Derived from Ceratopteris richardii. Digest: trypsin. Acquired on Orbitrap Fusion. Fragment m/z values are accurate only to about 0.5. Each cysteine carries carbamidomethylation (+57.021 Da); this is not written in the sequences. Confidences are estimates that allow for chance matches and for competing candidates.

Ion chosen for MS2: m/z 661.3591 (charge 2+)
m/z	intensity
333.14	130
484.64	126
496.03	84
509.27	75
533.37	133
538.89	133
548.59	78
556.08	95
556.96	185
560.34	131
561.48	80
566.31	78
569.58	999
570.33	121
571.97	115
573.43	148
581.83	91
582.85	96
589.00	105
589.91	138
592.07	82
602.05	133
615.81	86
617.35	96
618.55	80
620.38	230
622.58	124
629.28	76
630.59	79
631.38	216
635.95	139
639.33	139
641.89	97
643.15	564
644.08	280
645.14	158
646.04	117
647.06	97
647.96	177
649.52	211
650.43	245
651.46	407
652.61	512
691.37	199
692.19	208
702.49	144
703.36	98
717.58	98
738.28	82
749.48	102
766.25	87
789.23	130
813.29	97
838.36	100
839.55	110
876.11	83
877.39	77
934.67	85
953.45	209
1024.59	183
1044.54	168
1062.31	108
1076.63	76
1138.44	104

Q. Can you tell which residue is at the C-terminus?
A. Residue: arginine (R).

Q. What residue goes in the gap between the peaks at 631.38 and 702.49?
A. Spacing 71.11 -> alanine (A), residue mass 71.04.

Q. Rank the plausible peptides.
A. AILADFASSISAR
Estimated probability: 0.99

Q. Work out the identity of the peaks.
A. y3 = 333.14 | y5 = 533.37 | y11++ = 569.58 | y6 = 620.38 | b6 = 631.38 | parent-H2O++ = 652.61 | y7 = 691.37 | b7 = 702.49 | y8 = 838.36 | y9 = 953.45 | y10 = 1024.59 | b11 = 1076.63

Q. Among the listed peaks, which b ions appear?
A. b6, b7 and b11.

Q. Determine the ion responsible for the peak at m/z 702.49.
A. The peak at m/z 702.49 is b7: the first 7 residues (AILADFA), charge 1+.